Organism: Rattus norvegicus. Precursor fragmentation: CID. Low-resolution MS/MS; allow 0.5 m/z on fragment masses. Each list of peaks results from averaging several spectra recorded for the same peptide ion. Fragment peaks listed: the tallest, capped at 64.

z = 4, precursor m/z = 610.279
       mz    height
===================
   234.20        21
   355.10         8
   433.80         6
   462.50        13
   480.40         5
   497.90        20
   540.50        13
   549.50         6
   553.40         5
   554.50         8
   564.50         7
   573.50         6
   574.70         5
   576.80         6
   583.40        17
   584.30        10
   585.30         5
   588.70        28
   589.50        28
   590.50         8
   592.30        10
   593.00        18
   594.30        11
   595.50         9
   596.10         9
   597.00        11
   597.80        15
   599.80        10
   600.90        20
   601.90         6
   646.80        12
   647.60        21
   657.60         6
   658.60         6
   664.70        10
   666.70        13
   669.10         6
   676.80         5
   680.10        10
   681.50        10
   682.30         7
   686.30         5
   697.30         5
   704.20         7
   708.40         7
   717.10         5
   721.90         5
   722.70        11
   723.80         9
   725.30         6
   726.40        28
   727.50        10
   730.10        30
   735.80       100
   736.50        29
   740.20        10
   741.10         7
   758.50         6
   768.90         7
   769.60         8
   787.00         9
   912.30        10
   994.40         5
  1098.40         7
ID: Q[Gln->pyro-Glu]FHFHWGAIDAWGSEHTVDSK
ID confidence: 0.99
Monoisotopic mass: 2437.0876 Da
Order taken from the database: Q1-H5, D10-A11, S14-E15, H16-D19, S20-K21
Annotated peaks:
- y2, 234.20
- y6, 686.30
- y9 2+, 480.40
- y10 2+, 573.50
- y12 2+, 666.70
- y13 2+, 722.70
- y14 2+, 758.50
- y15 2+, 787.00
- b5, 680.10
- b6 2+, 433.80
- b7 2+, 462.50
- b8, 994.40
- b8 2+, 497.90
- b9 2+, 554.50
- b11 2+, 647.60
- b12 2+, 740.20
- b13 2+, 768.90
- b19 3+, 735.80